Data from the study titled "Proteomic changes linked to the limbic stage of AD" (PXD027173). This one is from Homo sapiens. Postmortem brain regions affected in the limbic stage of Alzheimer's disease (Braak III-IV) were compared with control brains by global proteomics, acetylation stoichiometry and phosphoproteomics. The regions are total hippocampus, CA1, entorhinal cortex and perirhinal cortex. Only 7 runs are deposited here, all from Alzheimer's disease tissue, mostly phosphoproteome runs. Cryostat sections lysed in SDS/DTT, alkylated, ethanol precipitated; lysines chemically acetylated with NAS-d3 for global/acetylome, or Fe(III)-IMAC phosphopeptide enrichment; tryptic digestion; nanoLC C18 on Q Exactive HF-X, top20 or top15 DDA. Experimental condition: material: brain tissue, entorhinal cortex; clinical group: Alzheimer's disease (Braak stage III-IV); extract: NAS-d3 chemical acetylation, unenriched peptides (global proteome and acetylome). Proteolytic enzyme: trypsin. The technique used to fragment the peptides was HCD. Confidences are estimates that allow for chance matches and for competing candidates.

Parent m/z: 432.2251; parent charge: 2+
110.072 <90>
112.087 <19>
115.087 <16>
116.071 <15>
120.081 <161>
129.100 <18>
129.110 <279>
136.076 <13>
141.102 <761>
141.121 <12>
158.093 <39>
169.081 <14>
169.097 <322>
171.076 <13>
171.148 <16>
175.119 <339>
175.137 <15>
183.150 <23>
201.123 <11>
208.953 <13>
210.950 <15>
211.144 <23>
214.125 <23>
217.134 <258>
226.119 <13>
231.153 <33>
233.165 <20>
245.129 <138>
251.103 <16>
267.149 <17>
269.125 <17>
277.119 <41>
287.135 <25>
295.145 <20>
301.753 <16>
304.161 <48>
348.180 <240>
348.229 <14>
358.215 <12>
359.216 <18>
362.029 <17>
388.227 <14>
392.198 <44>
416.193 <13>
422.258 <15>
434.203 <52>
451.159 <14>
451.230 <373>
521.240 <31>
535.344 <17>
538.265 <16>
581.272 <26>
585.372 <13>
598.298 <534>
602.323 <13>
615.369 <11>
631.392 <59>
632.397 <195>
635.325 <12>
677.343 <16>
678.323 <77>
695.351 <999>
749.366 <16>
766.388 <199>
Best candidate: PAPFFER (prob. 99%)
Formula: C42H58N10O10 | Calculated mass: 862.4337 Da | Backbone bonds with an ion: 6 of 6
Peak labels:
* 112.087 = Imm-R-NH3
* 120.081 = Imm-F
* 141.102 = a2
* 158.093 = y1-NH3
* 169.097 = b2
* 175.119 = y1
* 217.134 = int(PF-CO)
* 245.129 = int(PF)
* 267.149 = int(FF-CO)
* 277.119 = int(FE)
* 287.135 = y2-NH3
* 295.145 = int(FF)
* 304.161 = y2
* 348.180 = y5++
* 392.198 = int(PFF)
* 434.203 = y3-NH3
* 451.230 = y3
* 521.240 = int(PFFE)
* 581.272 = y4-NH3
* 598.298 = y4
* 677.343 = y5-H2O
* 678.323 = y5-NH3
* 695.351 = y5
* 749.366 = y6-NH3
* 766.388 = y6